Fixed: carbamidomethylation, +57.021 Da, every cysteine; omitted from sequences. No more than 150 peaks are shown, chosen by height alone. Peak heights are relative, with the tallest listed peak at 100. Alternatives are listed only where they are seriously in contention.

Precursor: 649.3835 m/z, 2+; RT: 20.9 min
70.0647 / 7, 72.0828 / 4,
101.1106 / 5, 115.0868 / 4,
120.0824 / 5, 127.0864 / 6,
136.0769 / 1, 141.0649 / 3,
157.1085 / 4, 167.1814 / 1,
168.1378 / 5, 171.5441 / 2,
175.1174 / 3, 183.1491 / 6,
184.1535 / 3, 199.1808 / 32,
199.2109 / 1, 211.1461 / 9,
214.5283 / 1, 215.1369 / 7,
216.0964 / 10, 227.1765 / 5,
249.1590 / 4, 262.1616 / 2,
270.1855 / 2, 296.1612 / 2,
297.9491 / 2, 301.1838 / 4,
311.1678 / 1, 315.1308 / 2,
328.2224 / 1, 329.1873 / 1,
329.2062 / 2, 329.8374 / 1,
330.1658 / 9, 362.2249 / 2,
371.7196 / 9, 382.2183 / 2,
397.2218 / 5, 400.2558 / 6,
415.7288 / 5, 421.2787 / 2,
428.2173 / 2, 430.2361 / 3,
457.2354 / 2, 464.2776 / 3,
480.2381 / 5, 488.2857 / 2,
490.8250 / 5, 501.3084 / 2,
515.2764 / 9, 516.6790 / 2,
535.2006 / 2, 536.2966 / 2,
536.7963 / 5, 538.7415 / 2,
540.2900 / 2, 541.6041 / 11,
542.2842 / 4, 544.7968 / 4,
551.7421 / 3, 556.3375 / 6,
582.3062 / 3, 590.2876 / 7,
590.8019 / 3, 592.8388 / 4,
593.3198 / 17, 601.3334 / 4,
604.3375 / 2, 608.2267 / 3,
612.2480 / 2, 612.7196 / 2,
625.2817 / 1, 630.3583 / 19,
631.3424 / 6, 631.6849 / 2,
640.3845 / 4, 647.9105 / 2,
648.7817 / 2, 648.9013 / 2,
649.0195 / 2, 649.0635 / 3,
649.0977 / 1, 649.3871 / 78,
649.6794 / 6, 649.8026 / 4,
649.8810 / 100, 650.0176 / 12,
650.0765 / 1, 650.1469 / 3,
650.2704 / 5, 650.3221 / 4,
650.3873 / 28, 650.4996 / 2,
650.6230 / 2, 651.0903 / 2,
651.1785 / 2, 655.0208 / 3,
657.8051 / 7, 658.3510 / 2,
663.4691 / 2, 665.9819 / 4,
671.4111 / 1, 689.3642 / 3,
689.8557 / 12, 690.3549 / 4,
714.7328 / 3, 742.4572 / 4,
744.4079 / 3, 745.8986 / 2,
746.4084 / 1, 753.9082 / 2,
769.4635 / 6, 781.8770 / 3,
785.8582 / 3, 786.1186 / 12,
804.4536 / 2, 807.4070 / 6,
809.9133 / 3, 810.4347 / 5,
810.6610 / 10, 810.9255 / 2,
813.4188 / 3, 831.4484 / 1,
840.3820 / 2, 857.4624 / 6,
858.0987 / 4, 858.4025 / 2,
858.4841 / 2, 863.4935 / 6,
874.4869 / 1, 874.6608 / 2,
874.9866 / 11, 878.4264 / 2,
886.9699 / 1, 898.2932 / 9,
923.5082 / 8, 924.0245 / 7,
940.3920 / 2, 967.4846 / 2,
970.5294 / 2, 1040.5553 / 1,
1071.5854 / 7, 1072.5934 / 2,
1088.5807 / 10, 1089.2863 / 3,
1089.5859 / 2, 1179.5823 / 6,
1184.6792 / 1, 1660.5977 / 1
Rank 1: ILTIDVKPGWR (0.99)
Modified residues: none
Monoisotopic mass: 1296.7554 Da
Precursor error: -2.3 ppm
Bonds covered: 7 of 10
Protein's organism: Equus caballus
Order taken from the database: V6-K7, P8-W10
Annotated peaks: 199.1808 -> a2 | 515.2764 -> y4 | 371.7196 -> y6++ | 1071.5854 -> y9 | 70.0647 -> imm P | 857.4624 -> y7 | 556.3375 -> b5 | 227.1765 -> b2 | 592.8388 -> y10++ | 72.0828 -> imm V | 157.1085 -> y1-H2O | 640.3845 -> p-H2O++ | 175.1174 -> y1 | 536.2966 -> y9++ | 970.5294 -> y8 | 1072.5934 -> y9 isotope | 1184.6792 -> y10 | 328.2224 -> b3

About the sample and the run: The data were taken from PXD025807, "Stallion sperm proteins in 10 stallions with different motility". organism=Equus caballus. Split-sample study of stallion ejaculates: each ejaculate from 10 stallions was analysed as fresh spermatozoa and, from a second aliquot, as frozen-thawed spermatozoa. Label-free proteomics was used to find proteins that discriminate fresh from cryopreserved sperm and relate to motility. Recorded for this sample: material: spermatozoa; method: reversed-phase UHPLC, positive ESI, Q-TOF, auto MS/MS, label-free. The protease used was trypsin. Frag. method: CID.